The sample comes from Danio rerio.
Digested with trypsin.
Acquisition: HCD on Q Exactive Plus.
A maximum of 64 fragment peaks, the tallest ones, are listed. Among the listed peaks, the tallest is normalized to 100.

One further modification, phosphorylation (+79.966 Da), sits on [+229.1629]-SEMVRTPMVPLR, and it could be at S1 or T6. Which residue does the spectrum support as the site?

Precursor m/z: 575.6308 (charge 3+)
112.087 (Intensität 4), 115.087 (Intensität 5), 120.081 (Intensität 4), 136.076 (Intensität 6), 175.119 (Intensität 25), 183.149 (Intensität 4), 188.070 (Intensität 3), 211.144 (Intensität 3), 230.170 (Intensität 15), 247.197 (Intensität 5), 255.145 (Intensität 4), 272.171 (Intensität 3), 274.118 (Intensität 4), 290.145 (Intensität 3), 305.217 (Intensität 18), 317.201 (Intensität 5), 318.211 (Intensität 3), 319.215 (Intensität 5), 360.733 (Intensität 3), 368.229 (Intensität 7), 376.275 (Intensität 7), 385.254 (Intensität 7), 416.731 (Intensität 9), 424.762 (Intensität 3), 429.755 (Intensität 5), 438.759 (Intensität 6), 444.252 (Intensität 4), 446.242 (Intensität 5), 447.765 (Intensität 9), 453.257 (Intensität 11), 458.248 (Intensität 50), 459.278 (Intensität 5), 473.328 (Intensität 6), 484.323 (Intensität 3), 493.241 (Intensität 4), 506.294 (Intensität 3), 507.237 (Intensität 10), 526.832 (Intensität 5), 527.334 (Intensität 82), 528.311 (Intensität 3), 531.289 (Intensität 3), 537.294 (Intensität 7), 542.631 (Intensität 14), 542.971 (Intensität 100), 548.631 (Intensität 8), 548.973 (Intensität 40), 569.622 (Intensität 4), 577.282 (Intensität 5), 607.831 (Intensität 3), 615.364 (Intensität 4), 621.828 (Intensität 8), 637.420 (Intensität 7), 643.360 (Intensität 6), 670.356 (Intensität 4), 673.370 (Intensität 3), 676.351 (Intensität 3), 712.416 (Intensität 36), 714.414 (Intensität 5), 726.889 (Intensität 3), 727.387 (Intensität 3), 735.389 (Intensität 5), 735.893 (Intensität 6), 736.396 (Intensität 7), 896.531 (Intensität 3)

The residue carrying it is T6: [+229.1629]-SEMVRT[+79.9663]PMVPLR. The fragment evidence, b1 at 317.201, b5^2+ at 416.731 and b2 at 446.242, agrees with T6 but not with S1.

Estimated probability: 99%
Assigned peaks: 112.087 immonium R-NH3 | 175.119 y1 | 183.149 int PL-CO | 211.144 int PL | 230.170 cleaved tag | 317.201 b1 | 368.229 y3-NH3 | 385.254 y3 | 416.731 b5^2+ | 446.242 b2 | 458.248 b6-H3PO4^2+ | 484.323 y4 | 507.237 b6^2+ | 542.971 p-H3PO4^3+ | 569.622 p-H2O^3+ | 577.282 b3 | 615.364 y5 | 621.828 b9-H3PO4^2+ | 670.356 b10-H3PO4^2+ | 676.351 b4 | 712.416 y6